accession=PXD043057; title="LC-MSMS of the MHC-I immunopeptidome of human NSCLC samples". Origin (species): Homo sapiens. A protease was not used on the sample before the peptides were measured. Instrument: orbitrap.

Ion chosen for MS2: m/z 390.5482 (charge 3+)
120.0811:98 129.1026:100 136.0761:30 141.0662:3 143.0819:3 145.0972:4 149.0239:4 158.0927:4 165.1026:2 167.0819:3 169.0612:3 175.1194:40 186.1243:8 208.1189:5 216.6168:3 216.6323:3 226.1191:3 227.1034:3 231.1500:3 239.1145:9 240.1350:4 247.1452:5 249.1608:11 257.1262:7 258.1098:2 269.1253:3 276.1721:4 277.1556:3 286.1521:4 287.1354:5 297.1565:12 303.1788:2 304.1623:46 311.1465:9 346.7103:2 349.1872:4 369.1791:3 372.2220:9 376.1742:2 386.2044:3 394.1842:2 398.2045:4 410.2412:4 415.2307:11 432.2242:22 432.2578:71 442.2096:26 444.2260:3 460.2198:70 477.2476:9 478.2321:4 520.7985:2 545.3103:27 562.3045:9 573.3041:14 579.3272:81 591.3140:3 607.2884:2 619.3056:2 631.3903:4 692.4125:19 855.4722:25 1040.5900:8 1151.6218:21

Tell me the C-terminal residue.
That is arginine (R).

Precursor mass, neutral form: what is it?
1168.623 Da, found by subtracting 1.00728 from the m/z and multiplying the difference by 3.

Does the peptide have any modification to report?
None to report.

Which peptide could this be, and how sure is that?
EGKYIFKER
P(correct): 0.99
Other contenders: none in contention

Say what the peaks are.
120.08 F immonium, 136.08 Y immonium, 158.09 y_1-17, 169.06 b_2-18, 175.12 y_1, 186.12 GK internal, 208.12 y_3-17^2+, 216.63 y_3^2+, 249.16 YI-28 internal, 276.17 FK internal, 277.16 YI internal, 286.15 y_2-18, 287.14 y_2-17, 297.16 b_3-18, 304.16 y_2, 346.71 y_5^2+, 349.19 GKY internal, 415.23 y_3-17, 432.26 y_3, 460.22 b_4-18, 478.23 b_4, 520.80 y_8^2+, 562.30 y_4-17, 573.30 b_5-18, 579.33 y_4, 591.31 b_5, 692.41 y_5, 855.47 y_6, 1040.59 y_8

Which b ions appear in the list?
b4 and b5.

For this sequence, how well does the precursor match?
theoretical_mz=390.5486; error=-1.1 ppm.

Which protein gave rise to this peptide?
Activating signal cointegrator 1 complex subunit 1 (ASCC1, Q8N9N2), residues 329 to 337.

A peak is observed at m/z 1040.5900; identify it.
m/z 1040.5900 is y_8: the last 8 residues (GKYIFKER), charge 1+.